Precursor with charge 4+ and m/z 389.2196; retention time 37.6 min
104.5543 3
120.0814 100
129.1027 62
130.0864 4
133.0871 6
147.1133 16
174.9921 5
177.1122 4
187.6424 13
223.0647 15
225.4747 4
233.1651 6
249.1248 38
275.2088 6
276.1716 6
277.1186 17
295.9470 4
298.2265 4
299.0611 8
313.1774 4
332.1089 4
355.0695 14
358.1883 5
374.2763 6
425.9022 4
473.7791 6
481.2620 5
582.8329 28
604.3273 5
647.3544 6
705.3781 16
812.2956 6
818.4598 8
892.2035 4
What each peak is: 147.11 = y1 +K | 275.21 = y2 +K | 374.28 = y3 +V | 187.64 = y3 2+ | 604.33 = y5 +DD | 705.38 = y6 +T | 818.46 = y7 +L | 473.78 = y8 2+ +K | 582.83 = y10 2+ +AF | 647.35 = y11 2+ +E | 129.10 = y1-H2O | 130.09 = y1-NH3 | 233.17 = a2 | 249.12 = int(FE-CO) | 276.17 = int(FK) | 277.12 = int(FE) | 332.11 = int(TDD) | 120.08 = imm(F)
Proposed peptide: IFEAFKLTDDVKK - 99%
PTMs: none
Monoisotopic mass: 1552.8501 Da
Mass error: -0.5 ppm
Matched intensity: 78%
Bonds covered: 9 of 12
Source protein: Splicing factor 3B subunit 2 (SF3B2, Q13435)
Observed mass: 1552.849 Da
Order not shown by the fragments: I1-F2, A4-F5

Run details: Sample species: Homo sapiens. The sample: strain: HEK293; material: cells; extract: anti-FLAG immunoprecipitate. Protease: trypsin. Acquired with HCD fragmentation.